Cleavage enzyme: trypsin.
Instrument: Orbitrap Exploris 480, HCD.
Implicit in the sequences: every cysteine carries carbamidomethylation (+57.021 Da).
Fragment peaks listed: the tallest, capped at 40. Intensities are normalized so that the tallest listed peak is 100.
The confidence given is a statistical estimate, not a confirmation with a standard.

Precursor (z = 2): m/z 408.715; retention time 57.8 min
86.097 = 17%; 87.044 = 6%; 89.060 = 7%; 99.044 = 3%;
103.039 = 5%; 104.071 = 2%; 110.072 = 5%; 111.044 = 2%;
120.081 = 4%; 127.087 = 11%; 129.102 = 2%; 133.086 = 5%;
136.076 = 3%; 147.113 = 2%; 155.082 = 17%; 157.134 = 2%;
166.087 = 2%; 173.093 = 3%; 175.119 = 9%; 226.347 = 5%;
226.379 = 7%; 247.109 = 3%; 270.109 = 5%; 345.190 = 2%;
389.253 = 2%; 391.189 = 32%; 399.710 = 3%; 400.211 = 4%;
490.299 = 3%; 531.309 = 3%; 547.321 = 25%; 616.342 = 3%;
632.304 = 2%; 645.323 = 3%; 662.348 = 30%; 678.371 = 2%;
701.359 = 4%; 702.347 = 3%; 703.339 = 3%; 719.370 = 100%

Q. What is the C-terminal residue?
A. R, arginine.

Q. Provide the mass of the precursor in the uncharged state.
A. Applying (m/z − 1.00728) × 2 yields 815.415 Da.

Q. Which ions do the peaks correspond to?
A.
y1 175.12
y6 662.35
y7 719.37
b2 155.08
y6-NH3 645.32
y7-H2O 701.36
y7-NH3 702.35
a2 127.09
prec-H2O++ 399.71
imm(L/I) 86.10

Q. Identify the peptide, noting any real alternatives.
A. PGSAIDTR
Estimated probability: 95%
Other candidates: -

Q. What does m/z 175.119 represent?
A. For m/z 175.119, the assignment is y1: the last residue (R), charge 1+.

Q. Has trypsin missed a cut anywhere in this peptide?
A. Count: 0.

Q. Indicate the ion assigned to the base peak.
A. m/z 719.370 is assigned as y7, that is, the last 7 residues (GSAIDTR), charge 1+.